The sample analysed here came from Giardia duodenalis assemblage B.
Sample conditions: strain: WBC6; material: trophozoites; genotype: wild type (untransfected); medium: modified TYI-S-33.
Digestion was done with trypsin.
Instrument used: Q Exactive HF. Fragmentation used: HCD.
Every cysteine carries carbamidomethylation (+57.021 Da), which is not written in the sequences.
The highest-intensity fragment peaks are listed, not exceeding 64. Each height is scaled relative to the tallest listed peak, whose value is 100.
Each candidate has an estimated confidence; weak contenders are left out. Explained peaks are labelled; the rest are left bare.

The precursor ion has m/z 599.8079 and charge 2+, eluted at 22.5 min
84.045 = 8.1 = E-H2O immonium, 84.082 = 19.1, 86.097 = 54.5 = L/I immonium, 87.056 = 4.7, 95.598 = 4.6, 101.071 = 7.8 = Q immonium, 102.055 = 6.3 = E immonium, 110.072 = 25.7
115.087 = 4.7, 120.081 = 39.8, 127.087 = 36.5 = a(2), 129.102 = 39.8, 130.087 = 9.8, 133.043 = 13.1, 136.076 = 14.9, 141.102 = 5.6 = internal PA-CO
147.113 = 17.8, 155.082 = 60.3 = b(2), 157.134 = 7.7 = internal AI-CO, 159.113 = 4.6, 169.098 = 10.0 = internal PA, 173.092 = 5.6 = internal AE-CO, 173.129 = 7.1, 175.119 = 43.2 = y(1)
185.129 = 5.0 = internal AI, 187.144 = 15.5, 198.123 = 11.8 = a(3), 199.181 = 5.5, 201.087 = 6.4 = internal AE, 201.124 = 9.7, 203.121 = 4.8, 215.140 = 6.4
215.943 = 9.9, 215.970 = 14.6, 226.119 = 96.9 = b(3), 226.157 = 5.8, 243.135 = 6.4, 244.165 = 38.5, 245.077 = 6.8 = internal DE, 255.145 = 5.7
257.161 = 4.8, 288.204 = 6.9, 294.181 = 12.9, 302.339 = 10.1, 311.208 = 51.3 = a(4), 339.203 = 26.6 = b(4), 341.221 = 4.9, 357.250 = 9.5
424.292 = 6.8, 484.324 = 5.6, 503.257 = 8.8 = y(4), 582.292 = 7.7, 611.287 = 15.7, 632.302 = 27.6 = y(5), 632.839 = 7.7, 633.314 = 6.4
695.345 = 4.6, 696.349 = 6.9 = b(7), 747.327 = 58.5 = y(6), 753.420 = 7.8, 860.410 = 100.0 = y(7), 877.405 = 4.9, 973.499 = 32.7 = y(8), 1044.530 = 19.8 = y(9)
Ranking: {"GPAIIDEQAER": 0.99}
Mods: none; Precursor mass error: +1.9 ppm; Intensity explained: 61%; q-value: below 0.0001; Measured neutral mass: 1197.601 Da